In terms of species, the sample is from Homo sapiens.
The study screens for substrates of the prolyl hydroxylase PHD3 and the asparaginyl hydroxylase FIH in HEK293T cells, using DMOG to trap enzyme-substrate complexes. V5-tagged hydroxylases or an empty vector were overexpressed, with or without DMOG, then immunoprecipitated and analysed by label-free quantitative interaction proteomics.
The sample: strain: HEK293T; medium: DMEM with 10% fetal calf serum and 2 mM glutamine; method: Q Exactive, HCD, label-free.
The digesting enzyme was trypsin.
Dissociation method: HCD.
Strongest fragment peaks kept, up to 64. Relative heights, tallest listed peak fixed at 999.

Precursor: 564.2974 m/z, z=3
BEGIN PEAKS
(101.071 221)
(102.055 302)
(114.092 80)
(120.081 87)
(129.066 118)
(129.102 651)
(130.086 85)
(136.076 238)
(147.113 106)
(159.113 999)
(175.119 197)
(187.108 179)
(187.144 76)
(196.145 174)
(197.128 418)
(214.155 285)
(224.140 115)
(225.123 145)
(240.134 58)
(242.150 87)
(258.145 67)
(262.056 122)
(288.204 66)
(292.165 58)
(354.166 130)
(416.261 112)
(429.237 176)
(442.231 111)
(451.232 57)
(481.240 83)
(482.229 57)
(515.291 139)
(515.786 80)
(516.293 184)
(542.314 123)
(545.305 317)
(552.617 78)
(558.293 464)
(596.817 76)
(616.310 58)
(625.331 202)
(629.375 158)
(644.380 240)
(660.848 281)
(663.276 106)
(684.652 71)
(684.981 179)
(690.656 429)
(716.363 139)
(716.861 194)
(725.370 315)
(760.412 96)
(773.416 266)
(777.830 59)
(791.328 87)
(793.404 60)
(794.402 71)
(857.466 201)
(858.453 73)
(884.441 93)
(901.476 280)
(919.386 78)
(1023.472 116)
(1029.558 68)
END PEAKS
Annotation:
175.119  y1
288.204  y2
416.261  y3
545.305  y4
644.380  y5
773.416  y6
901.476  y7
1029.558  y8
515.291  y8^2+
596.817  y9^2+
625.331  y10^2+
660.848  y11^2+
725.370  y12^2+
242.150  b2
442.231  b4
884.441  y7-NH3
716.363  y12-H2O^2+
716.861  y12-NH3^2+
224.140  b2-H2O
225.123  b2-NH3
354.166  b3-NH3
481.240  b5-H2O
482.229  b5-NH3
101.071  a1
214.155  a2
558.293  parent-H2O^3+
129.066  int AG
292.165  int YK
102.055  imm E
136.076  imm Y
Top hit: QIEAGYKQEVEQLR [0.99]
PTMs: none
Monoisotopic mass: 1689.8686 Da
Error: +1.0 ppm
Intensity explained: 49%
Protein match: Phosphatidylinositol-3,5-bisphosphate 3-phosphatase MTMR4 (MTMR4, Q9NYA4)
Organism: Homo sapiens
Observed mass: 1689.870 Da